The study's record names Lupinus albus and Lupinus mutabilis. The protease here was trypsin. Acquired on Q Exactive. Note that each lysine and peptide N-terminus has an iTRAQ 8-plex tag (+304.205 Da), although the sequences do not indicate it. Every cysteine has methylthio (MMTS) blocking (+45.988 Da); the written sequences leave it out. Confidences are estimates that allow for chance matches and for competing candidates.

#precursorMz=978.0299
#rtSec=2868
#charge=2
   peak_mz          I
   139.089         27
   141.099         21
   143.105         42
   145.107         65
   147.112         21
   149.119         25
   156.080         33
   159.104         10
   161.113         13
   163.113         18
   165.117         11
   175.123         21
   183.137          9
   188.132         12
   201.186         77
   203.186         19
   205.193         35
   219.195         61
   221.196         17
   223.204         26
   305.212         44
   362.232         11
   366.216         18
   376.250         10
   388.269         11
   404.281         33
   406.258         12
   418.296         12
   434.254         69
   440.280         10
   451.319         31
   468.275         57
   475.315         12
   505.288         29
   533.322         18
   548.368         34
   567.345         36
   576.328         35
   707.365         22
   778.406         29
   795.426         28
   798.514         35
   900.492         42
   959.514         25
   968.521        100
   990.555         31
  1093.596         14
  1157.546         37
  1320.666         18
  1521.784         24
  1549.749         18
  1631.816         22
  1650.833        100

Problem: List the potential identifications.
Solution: {"EAAMATYDKPIH": "99%"}

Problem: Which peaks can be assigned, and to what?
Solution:
156.080 → y1
366.216 → y3
798.514 → y4
1521.784 → y11
434.254 → b1
505.288 → b2
576.328 → b3
707.365 → b4
778.406 → b5
1157.546 → b8
795.426 → b9++
900.492 → b11++
406.258 → a1
305.212 → cleaved tag

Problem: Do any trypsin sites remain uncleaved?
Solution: No missed sites.

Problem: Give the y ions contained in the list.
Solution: y1, y3, y4 and y11.

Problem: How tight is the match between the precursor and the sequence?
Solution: Against the calculated m/z of 978.0295, the error is +0.5 ppm.